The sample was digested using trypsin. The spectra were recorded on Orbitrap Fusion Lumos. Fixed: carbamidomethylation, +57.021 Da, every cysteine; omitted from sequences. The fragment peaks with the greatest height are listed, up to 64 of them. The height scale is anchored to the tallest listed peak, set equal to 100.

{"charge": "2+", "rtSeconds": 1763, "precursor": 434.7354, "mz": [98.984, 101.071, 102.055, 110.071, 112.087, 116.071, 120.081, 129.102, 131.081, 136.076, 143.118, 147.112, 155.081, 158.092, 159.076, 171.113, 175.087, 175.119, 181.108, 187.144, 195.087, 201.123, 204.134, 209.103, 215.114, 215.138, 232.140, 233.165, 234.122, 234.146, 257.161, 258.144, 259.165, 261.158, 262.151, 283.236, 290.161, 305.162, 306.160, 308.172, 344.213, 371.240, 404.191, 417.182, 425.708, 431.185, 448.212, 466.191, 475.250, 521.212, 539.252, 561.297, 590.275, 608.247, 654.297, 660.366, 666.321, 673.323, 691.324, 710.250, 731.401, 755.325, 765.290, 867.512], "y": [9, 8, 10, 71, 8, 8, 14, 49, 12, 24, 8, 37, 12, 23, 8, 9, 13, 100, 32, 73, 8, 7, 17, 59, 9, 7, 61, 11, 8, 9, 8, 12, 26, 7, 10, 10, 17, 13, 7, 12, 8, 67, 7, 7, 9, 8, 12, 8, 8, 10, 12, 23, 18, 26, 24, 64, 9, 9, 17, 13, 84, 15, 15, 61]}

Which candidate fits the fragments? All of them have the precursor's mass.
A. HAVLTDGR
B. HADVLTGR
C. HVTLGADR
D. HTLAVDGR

A: HAVLTDGR. Matches among the b and y ions: 8 for A, 5 for B, 3 for C and 3 for D.

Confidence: secure
Peak labels: {"110.07": "immonium H", "112.09": "immonium R-NH3", "143.12": "int AV-CO", "158.09": "y1-NH3", "171.11": "int AV", "175.12": "y1", "181.11": "a2", "187.14": "int LT-CO", "209.10": "b2", "215.11": "y2-NH3", "215.14": "int LT", "232.14": "y2", "290.16": "b3-H2O", "308.17": "b3", "431.19": "y4-NH3", "448.21": "y4", "561.30": "y5", "660.37": "y6", "731.40": "y7"}